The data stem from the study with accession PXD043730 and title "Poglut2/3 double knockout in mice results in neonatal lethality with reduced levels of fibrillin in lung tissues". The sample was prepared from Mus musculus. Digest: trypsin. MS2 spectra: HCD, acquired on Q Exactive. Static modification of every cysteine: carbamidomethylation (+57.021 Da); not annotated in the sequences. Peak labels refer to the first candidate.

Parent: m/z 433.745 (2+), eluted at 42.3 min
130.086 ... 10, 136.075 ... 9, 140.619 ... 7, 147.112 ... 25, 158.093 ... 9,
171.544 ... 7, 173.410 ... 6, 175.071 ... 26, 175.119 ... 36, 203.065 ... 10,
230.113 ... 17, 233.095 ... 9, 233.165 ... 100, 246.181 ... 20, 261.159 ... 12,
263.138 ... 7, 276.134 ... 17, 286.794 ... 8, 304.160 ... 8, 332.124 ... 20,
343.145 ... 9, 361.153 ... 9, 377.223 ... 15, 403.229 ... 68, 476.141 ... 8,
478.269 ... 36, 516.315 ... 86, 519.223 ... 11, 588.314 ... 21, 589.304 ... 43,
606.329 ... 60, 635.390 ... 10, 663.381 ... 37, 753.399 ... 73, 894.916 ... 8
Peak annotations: y1+ (147.112) | y2+ (246.181) | y3+ (377.223) | y4+ (478.269) | y5+ (606.329) | y6+ (753.399) | b2+ (261.159) | y1-NH3+ (130.086) | y5-H2O+ (588.314) | y5-NH3+ (589.304) | a2+ (233.165) | int(QT) (230.113) | int(TM) (233.095) | int(FQ) (276.134) | int(QTM-H2O) (343.145) | int(QTM) (361.153)
First choice: LFQTMVK [0.99]
Mods: none | Formula: C40H67N9O10S | Calculated monoisotopic mass: 865.4732 Da | Bonds covered: 6 of 6 | Source protein: Plasminogen activator inhibitor 1 (Serpine1, P22777) | Protein positions: 139-145 | Species: Mus musculus